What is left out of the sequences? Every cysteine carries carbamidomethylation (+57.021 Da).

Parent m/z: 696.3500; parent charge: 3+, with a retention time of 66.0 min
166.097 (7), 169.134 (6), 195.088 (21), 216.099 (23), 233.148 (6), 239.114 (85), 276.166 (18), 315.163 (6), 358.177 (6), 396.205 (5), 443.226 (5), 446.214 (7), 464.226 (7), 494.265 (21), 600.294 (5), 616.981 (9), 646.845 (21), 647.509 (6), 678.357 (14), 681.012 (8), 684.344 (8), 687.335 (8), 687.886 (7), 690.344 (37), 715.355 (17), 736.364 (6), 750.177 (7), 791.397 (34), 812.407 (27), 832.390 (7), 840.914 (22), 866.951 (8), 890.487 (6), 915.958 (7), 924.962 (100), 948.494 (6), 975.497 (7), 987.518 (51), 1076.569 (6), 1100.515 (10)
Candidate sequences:
  HTPAGPPGPSSNPVSNGKETR [strong, 90%]
Modified residues: none
Calculated monoisotopic mass: 2086.0192 Da
Bonds covered: 9 of 20
Source protein: SOSS complex subunit B1 (NABP2, Q9BQ15)
Location: 186-206
Stretches of unproven order: P3-A4, P6-G8, S10-N12, P13-V14, S15-E19, T20-R21
Identified fragments: y2 at 276.166, y7 at 791.397, y7++ at 396.205, y9 at 987.518, y9++ at 494.265, y17++ at 840.914, y19++ at 924.962, y19+++ at 616.981, y20++ at 975.497, b2 at 239.114, b5 at 464.226, b8 at 715.355, b8++ at 358.177, b9 at 812.407, b12 at 1100.515, y6-NH3 at 687.335, y19-H2O++ at 915.958, b5-H2O at 446.214, precursor-H2O+++ at 690.344

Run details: Taxonomy: Homo sapiens. Conditions of this sample: material: glioblastoma cell line cells. How were the ions fragmented? By HCD.